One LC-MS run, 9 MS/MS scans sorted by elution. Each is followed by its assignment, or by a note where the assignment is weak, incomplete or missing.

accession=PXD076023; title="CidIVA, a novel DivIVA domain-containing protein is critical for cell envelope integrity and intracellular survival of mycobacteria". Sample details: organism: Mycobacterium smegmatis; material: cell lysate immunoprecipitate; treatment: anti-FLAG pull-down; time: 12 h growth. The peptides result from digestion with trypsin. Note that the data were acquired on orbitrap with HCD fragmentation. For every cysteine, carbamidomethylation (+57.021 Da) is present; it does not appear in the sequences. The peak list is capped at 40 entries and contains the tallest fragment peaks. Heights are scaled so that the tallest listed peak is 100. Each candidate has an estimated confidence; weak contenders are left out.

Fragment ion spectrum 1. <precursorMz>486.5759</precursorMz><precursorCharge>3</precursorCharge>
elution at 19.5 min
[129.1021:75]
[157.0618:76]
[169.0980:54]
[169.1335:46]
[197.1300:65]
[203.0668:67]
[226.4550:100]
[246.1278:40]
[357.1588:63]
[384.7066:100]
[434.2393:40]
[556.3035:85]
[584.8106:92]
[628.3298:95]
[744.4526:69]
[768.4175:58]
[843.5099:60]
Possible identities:
* SDSGPFVPQDRPR, fairly high
Modifications: none
Error: -0.0 ppm
Order not fixed by the main ion series: S1-D2, P5-F6, P8-R13
Peak assignments: internal VP-CO at 169.13, internal VP at 197.13, b2 at 203.07, y6++ at 384.71, y7++ at 434.24, y9++ at 556.30, y10++ at 584.81, y11++ at 628.33, y6 at 768.42

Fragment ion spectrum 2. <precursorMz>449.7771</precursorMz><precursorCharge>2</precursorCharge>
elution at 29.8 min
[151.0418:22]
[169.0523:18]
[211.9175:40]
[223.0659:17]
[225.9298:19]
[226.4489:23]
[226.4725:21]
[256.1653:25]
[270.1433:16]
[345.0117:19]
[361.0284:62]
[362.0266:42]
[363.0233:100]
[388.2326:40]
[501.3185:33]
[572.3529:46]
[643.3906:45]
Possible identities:
* AALAALGVGR, fairly high
Modifications: none
Error: +0.1 ppm
Order not fixed by the main ion series: A1-L3, G7-R10
Peak assignments: b3 at 256.17, y4 at 388.23, y5 at 501.32, y6 at 572.35, y7 at 643.39

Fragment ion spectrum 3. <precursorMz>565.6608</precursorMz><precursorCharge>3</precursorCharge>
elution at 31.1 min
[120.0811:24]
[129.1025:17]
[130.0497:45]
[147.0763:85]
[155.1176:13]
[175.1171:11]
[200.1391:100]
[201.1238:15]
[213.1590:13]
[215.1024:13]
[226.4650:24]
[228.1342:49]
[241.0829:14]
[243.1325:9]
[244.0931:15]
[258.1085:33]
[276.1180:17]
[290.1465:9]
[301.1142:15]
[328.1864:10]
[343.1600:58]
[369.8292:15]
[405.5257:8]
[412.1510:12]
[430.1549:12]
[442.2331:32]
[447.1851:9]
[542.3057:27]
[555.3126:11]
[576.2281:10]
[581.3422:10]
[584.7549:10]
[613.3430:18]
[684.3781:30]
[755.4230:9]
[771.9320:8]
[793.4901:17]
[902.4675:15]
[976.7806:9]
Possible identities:
* VIKPVAGQFAAAGVNPR, fairly high
Modifications: none
Error: -1.3 ppm
Order not fixed by the main ion series: V1-I2, K3-Q8, G13-P16
Peak assignments: immonium F at 120.08, y1 at 175.12, b2 at 213.16, y5 at 542.31, y6 at 613.34, y7 at 684.38, y8 at 755.42, b8 at 793.49, y9 at 902.47

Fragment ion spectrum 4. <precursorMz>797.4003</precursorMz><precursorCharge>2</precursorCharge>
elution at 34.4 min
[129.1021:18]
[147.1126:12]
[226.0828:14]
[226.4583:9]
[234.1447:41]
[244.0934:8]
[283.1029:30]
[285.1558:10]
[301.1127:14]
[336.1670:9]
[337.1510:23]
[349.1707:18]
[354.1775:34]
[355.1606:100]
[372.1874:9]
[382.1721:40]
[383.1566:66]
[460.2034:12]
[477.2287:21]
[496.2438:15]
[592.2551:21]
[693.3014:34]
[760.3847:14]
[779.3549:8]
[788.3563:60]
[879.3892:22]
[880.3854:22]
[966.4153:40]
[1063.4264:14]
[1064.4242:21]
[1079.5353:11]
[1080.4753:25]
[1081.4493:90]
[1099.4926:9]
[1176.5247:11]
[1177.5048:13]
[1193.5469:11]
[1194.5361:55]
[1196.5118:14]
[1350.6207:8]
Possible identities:
* VGQMVTAFPDATAASK, medium
Peak assignments: a2 at 129.10, y1 at 147.11, y2 at 234.14, b3 at 285.16, y8 at 760.38, y11 at 1079.54

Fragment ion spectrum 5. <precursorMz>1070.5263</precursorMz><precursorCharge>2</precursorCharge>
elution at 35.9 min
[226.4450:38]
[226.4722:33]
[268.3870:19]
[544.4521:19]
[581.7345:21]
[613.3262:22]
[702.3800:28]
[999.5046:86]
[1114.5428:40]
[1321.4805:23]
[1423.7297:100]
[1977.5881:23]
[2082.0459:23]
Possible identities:
* ASSPASSEPIVDPEAPITSER, low
Peak assignments: y6 at 702.38, y9 at 999.50, y10 at 1114.54, y13 at 1423.73

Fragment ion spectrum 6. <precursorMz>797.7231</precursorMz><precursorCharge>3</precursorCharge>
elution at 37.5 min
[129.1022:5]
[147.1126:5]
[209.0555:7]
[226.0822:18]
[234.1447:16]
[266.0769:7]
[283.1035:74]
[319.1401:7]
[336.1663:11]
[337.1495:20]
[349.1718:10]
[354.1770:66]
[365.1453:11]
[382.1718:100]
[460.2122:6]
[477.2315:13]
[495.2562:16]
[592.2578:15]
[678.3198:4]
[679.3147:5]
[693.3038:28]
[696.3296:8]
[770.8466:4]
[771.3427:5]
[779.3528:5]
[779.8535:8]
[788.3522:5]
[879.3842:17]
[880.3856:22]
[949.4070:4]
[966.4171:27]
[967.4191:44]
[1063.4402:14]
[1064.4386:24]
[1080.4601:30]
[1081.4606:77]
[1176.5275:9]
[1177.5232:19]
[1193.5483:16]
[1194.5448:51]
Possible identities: unknown

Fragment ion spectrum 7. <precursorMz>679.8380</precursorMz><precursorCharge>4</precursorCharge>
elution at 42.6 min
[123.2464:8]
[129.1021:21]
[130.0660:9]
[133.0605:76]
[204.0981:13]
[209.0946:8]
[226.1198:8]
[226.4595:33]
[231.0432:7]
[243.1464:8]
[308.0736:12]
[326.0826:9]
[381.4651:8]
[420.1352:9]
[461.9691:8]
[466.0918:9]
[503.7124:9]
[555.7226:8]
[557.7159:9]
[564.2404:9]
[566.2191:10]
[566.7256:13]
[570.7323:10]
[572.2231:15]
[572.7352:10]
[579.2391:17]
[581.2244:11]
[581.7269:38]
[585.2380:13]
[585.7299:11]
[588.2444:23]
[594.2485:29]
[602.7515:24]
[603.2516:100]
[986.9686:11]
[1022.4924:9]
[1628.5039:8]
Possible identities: no reliable match

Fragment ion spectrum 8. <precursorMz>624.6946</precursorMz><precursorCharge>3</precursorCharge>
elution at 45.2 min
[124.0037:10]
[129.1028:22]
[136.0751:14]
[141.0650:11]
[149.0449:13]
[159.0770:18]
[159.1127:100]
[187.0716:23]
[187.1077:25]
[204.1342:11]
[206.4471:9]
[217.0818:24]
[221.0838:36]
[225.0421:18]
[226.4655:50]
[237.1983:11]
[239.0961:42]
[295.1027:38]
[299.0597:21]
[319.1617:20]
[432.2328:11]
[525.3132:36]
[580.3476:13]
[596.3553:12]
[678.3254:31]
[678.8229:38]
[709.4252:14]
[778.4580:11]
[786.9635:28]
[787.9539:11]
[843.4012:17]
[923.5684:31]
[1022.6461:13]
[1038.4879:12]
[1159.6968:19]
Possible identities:
* GELTGVGVHVTLLAPGPVR, fairly high
Modifications: none
Error: -0.5 ppm
Order not fixed by the main ion series: G1-E2, T4-V8, T11-L12, P15-R19
Peak assignments: a2 at 159.08, b2 at 187.07, y5 at 525.31, y11++ at 580.35, y6 at 596.36, y7 at 709.43, y16-NH3++ at 778.46, y16++ at 786.96, y9 at 923.57, y10 at 1022.65, y11 at 1159.70

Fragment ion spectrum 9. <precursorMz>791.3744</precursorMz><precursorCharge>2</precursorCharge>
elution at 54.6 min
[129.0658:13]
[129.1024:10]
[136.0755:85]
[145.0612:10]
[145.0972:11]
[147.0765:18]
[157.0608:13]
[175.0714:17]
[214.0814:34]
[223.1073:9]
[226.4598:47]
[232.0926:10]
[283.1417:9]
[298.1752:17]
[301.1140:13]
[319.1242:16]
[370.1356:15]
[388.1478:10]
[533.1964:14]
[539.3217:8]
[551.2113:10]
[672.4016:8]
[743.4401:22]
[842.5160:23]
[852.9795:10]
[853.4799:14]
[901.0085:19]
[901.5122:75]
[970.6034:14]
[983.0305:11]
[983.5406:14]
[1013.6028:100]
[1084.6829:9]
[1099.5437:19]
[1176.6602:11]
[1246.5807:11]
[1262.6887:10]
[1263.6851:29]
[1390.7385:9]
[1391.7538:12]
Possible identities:
* TAYFDTDFFDVLK, low
Peak assignments: y1-H2O at 129.10, immonium Y at 136.08, a2 at 145.10, y9 at 1099.54, y10 at 1246.58